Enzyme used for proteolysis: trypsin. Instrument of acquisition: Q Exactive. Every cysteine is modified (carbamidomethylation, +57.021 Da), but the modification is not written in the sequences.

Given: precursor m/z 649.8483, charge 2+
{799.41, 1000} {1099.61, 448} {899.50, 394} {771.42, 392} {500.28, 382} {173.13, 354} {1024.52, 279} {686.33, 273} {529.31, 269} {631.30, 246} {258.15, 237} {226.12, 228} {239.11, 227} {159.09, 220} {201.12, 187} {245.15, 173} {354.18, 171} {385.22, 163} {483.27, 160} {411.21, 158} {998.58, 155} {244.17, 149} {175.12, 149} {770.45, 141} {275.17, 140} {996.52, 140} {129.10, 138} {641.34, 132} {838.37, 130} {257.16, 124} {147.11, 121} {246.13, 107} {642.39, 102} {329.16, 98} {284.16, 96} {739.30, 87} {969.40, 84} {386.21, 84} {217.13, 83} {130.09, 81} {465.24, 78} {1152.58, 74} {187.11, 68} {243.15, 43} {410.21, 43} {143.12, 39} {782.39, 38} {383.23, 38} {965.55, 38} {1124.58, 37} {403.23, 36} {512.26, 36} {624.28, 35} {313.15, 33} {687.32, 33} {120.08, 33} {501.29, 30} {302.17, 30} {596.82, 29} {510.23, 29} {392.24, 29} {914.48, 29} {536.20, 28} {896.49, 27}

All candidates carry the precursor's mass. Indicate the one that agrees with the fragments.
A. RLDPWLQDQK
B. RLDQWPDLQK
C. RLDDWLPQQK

Final answer: C, RLDDWLPQQK. Series b and y, matched ions: 6 for A, 6 for B and 10 for C.

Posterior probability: 99%
Fragment matches: 129.10 [y1-H2O] | 130.09 [y1-NH3] | 147.11 [y1] | 159.09 [Imm-W] | 257.16 [y2-H2O] | 258.15 [y2-NH3] | 275.17 [y2] | 354.18 [internal PQQ] | 385.22 [b3] | 386.21 [y3-NH3] | 403.23 [y3] | 500.28 [y4] | 641.34 [parent-NH3 2+] | 686.33 [b5] | 771.42 [a6] | 782.39 [b6-NH3] | 799.41 [b6] | 914.48 [y7] | 996.52 [a8] | 1024.52 [b8] | 1124.58 [y9-H2O] | 1152.58 [b9]
Probable co-eluting peptide: TVTVEQIGSPIR, 2+, precursor 650.37. Ions: 175.12 [y1] | 201.12 [b2] | 302.17 [b3] | 529.31 [y5] | 642.39 [y6] | 770.45 [y7] | 899.50 [y8] | 1099.61 [y10]